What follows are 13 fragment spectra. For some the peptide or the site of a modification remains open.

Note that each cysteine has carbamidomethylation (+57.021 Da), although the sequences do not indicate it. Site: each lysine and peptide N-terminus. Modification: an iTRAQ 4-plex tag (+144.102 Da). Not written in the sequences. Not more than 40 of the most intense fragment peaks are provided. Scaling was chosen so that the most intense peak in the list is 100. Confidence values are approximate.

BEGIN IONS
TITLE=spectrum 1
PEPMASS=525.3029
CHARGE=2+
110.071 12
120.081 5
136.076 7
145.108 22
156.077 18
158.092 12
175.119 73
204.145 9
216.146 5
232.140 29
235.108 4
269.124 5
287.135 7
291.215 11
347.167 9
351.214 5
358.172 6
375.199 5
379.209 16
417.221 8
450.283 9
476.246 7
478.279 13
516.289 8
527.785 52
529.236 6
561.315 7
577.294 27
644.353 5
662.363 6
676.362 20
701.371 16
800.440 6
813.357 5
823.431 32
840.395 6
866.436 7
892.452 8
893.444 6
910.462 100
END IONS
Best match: unassigned

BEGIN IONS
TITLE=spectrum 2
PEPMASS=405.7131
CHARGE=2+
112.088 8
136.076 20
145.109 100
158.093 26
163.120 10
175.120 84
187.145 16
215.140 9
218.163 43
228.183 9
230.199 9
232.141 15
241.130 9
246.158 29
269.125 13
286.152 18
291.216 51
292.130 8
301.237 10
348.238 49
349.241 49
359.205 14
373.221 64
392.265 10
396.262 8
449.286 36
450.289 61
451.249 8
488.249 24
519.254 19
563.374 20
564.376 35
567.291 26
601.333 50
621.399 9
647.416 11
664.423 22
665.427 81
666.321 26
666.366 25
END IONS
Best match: no confident match

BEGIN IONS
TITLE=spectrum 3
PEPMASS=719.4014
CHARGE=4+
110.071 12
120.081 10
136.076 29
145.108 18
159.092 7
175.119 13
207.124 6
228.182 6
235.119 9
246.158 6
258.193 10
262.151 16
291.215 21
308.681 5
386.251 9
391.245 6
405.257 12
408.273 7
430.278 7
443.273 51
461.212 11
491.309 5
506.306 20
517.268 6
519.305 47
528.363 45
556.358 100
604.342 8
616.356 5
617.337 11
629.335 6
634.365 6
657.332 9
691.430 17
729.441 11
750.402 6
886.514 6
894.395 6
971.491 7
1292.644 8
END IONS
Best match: unidentified

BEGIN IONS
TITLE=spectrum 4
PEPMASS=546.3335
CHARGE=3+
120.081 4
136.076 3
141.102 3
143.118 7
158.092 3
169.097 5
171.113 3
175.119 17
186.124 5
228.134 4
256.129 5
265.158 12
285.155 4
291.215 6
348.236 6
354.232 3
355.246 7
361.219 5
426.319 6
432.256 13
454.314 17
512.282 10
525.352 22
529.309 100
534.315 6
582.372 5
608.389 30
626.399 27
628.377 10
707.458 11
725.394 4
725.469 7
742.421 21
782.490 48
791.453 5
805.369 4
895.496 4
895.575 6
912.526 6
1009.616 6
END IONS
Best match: no peptide assigned

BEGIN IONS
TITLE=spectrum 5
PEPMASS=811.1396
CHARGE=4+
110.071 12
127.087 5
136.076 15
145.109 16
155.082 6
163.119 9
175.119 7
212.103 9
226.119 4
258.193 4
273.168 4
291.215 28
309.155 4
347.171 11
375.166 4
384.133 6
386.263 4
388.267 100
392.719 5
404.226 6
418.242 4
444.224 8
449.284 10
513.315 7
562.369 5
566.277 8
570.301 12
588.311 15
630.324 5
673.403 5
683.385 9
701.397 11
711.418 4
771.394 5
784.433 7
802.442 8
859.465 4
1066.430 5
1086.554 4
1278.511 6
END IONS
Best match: none found

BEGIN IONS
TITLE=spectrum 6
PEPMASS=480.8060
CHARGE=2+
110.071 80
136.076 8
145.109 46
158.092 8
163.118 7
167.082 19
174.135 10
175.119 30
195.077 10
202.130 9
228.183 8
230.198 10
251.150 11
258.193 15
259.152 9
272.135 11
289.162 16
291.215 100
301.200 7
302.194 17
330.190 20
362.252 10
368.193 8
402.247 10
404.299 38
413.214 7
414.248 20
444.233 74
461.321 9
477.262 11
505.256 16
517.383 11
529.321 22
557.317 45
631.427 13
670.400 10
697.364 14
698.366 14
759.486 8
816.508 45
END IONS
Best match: unassigned

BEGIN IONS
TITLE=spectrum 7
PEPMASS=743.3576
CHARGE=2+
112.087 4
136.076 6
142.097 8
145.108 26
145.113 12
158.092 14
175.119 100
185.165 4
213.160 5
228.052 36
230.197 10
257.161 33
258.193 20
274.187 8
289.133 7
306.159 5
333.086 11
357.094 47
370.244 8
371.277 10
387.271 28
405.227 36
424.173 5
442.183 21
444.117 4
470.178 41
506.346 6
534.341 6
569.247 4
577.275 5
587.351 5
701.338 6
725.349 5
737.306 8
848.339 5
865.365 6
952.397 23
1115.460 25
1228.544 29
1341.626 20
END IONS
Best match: not identified

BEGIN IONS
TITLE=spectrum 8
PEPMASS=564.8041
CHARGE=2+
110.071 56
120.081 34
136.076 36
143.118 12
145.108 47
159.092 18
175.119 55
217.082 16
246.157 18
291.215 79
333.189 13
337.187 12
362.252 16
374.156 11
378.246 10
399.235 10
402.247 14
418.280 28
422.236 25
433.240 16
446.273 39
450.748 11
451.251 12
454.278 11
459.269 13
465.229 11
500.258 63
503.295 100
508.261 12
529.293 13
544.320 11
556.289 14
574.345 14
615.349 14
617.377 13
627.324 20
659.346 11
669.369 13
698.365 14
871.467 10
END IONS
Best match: no peptide assigned

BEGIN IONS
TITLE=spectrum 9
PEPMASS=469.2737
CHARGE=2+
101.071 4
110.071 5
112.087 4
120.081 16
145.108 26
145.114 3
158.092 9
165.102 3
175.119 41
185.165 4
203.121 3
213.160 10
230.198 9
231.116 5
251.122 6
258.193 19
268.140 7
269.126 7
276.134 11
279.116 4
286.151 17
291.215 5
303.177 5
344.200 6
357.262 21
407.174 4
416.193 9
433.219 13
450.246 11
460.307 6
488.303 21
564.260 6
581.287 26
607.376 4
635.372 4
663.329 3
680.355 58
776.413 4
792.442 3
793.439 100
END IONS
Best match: unassigned

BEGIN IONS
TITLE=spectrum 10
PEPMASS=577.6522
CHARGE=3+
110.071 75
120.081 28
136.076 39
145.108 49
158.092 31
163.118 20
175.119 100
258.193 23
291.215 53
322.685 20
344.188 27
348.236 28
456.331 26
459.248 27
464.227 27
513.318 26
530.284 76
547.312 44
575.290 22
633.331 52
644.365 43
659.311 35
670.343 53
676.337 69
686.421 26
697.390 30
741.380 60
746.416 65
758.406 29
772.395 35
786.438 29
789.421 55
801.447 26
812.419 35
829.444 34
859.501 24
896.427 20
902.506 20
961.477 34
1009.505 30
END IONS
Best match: not identified

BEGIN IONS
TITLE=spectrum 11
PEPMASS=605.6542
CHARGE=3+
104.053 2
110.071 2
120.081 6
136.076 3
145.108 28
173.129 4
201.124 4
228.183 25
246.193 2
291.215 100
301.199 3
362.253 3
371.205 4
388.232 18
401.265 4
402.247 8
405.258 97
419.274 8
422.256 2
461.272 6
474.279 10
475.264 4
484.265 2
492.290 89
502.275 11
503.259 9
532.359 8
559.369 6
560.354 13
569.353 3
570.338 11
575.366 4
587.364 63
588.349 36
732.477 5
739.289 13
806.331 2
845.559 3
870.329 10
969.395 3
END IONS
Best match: no confident match

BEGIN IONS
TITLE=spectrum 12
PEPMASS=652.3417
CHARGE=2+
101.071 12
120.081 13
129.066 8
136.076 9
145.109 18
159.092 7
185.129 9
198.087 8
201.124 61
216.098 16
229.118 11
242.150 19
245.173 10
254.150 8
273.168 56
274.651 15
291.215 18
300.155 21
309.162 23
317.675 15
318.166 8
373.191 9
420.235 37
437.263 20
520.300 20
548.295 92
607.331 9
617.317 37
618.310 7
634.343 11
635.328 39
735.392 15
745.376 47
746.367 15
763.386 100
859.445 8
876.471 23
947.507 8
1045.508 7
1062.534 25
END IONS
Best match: not identified

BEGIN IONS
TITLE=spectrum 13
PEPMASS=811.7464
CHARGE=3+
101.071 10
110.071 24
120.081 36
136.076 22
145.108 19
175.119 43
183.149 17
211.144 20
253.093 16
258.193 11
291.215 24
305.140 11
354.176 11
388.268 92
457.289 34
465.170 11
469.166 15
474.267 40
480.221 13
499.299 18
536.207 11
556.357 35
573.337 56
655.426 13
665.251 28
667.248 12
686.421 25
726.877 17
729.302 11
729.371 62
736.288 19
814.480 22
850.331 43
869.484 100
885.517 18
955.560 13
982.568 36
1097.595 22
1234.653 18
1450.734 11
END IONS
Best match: no reliable match

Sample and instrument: The sample was taken from Mus musculus. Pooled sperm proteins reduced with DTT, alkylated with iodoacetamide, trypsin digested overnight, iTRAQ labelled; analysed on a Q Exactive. Cleavage enzyme: trypsin. These spectra were measured on Q Exactive.